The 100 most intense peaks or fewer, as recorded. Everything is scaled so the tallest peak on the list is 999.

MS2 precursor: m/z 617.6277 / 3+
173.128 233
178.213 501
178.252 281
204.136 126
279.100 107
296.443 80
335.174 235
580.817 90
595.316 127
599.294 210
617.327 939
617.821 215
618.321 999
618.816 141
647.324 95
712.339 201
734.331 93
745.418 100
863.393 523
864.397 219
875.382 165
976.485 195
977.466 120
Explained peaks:
204.136  y2 +GK
335.174  y3 +M
712.339  y6 +DYV
875.382  y7 +Y
863.393  b7
976.485  b8 +L
173.128  a2
279.100  int YD
864.397  b7 isotope
Possible peptides:
  SLDRFDELYDYVMGK	0.90
Modified residues: none
Calculated monoisotopic mass: 1849.8557 Da
Matched intensity: 33%
Bonds covered: 5 of 14

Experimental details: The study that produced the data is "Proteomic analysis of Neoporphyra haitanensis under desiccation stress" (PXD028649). Species: Pyropia haitanensis. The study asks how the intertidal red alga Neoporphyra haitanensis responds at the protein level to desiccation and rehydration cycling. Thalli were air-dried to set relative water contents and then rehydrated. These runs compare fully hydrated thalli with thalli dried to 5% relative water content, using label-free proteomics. Freeze-dried thalli lysed in SDT buffer, acetone-precipitated, trypsin-digested, desalted; peptides fractionated and analysed by nano-LC (Easy-nLC 1200, PepMap C18) MS/MS on an Orbitrap Fusion Lumos; label-free quantification. The sample: material: thalli; treatment: hydrated (control). Proteolysis was carried out with trypsin. How were the spectra acquired? On Orbitrap Fusion Lumos, using HCD.